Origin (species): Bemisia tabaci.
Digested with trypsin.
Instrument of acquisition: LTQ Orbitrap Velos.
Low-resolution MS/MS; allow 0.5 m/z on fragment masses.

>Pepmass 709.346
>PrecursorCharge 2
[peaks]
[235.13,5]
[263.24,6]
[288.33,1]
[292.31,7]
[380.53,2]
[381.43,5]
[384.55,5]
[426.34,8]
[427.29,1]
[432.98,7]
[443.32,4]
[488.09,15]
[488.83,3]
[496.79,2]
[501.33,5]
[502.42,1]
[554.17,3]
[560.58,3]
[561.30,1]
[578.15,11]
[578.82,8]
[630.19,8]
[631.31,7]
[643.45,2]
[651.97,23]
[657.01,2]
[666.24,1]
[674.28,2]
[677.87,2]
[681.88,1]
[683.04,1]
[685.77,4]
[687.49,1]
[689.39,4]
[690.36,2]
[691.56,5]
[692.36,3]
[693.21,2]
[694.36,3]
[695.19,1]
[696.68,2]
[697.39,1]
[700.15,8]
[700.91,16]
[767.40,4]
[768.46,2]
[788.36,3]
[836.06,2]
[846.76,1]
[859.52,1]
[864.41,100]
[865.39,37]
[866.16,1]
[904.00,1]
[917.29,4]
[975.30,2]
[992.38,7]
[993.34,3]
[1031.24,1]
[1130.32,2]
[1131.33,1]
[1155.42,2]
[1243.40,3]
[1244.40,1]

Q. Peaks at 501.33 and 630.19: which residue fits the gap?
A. The residue matching the gap of 128.86 is glutamate (E), residue mass 129.04.

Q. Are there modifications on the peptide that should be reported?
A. No, nothing to report.

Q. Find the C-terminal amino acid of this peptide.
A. Arginine, i.e. R.

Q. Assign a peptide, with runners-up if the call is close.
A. DFYQPHENVLR
How sure: very strong, 99%

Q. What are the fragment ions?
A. y4+ 501.33, y5+ 630.19, y6+ 767.40, y7+ 864.41, y7++ 432.98, y8+ 992.38, y8++ 496.79, y9+ 1155.42, y9++ 578.15, y10++ 651.97, b2+ 263.24, b3+ 426.34, b4+ 554.17, b6+ 788.36, b7+ 917.29, b10+ 1243.40, a2+ 235.13, precursor-H2O++ 700.15, b3+ M+1 427.29, y4+ M+1 502.42, y6+ M+1 768.46, y7+ M+1 865.39, y8+ M+1 993.34, b10+ M+1 1244.40